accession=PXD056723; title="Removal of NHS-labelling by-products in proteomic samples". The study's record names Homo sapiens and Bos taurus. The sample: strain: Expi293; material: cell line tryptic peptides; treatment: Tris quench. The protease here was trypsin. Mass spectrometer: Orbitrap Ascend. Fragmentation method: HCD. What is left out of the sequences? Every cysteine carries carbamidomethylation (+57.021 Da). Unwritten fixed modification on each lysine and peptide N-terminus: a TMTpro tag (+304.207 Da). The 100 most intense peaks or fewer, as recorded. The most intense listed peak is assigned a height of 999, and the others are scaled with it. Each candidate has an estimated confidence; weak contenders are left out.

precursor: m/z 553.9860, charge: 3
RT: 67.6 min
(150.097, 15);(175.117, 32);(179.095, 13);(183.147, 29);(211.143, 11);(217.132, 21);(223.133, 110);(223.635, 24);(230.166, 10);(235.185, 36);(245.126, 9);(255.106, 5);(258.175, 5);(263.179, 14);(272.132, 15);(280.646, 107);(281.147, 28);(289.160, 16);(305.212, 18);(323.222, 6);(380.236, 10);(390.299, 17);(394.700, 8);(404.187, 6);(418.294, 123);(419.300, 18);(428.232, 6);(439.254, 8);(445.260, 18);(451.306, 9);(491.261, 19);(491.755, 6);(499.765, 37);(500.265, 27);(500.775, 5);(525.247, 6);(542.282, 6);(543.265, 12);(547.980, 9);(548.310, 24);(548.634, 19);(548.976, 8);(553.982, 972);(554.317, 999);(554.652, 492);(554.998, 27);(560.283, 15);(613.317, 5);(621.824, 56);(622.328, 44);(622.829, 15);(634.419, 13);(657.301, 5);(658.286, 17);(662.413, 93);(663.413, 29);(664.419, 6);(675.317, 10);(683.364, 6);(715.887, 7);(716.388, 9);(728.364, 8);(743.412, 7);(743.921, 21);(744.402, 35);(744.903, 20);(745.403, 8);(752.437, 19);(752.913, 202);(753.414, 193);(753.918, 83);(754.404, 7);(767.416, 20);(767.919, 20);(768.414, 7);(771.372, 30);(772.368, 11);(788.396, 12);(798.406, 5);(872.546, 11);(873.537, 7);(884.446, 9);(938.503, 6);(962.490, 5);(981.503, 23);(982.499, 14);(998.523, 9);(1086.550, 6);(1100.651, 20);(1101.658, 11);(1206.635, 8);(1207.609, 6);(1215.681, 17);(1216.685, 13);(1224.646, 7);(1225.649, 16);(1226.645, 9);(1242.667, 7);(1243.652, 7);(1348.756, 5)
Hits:
#1 LPFPIIDDRNR: very strong
PTMs: only the fixed ones | Mass error: -4.0 ppm | Backbone bonds with an ion: 8 of 10 | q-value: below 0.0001 | Source protein: Peroxiredoxin-6 (PRDX6, P30041) | Protein positions: 98-108 | Residues the ladder does not order: P2-F3, P4-I5
Fragment annotation: 175.117: y1, 289.160: y2, 445.260: y3, 223.133: y3^2+, 560.283: y4, 280.646: y4^2+, 675.317: y5, 788.396: y6, 394.700: y6^2+, 998.523: y8, 499.765: y8^2+, 1242.667: y10, 621.824: y10^2+, 418.294: b1, 662.413: b3, 872.546: b5, 1100.651: b7, 1215.681: b8, 743.412: b10^2+, 272.132: y2-NH3, 428.232: y3-NH3, 542.282: y4-H2O, 543.265: y4-NH3, 657.301: y5-H2O, 658.286: y5-NH3, 771.372: y6-NH3, 884.446: y7-NH3, 981.503: y8-NH3, 491.261: y8-NH3^2+, 1224.646: y10-H2O, 613.317: y10-NH3^2+, 390.299: a1, 634.419: a3, 547.980: precursor-H2O^3+, 548.310: precursor-NH3^3+, 553.982: precursor^3+, 183.147: PI-CO internal, 211.143: PI internal, 217.132: PF-CO internal, 245.126: PF internal, 683.364: PFPIID internal, 305.212: intact tag, 223.635: y3^2+ 13C, 281.147: y4^2+ 13C, 419.300: b1 13C, 500.265: y8^2+ 13C, 554.317: precursor^3+ 13C, 554.652: precursor^3+ 13C2, 622.328: y10^2+ 13C, 622.829: y10^2+ 13C2, 663.413: b3 13C, 664.419: b3 13C2, 982.499: y8-NH3 13C, 1101.658: b7 13C, 1216.685: b8 13C